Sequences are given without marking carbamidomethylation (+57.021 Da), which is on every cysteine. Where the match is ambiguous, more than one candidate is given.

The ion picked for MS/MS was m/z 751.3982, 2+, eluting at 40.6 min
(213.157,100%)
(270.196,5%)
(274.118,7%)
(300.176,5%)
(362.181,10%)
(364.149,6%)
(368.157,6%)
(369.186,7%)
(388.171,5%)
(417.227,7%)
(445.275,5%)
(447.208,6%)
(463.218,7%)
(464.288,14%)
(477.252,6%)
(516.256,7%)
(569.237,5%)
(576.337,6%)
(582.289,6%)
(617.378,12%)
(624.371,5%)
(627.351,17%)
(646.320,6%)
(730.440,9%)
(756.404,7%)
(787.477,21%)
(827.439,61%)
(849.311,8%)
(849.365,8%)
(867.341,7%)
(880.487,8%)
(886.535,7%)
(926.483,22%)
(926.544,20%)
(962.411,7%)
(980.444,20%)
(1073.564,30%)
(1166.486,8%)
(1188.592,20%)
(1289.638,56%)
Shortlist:
1. VLTDFVAEYFGIK (0.99)
Mods: none
Molecular formula: C73H108N14O20
Mass error: -3.1 ppm
Bonds covered: 8 of 12
Protein: Lipase, GDSL (COLO4_29779, A0A1R3HD82)
Position in protein: 83-95
Species: Corchorus olitorius
Measured neutral mass: 1500.782 Da
Identified fragments:
213.157  b2
364.149  internal TDF
368.157  internal YFG
463.218  internal TDFV
464.288  y4
627.351  y5
756.404  y6
827.439  y7
926.483  y8
1073.564  y9
1188.592  y10
1289.638  y11

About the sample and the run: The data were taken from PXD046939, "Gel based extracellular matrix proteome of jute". Biological source: Corchorus olitorius. Seedling ECM isolated by grinding, washing, CaCl2 extraction, filtration, concentration and dialysis; 1-D SDS-PAGE, Coomassie staining, in-gel trypsin digestion of bands; Eksigent nanoLC C18 on TripleTOF 6600, positive IDA mode. Sample conditions: strain: O-4; material: seedling. Peptides were produced with trypsin as the protease. Spectrometer: TripleTOF 6600.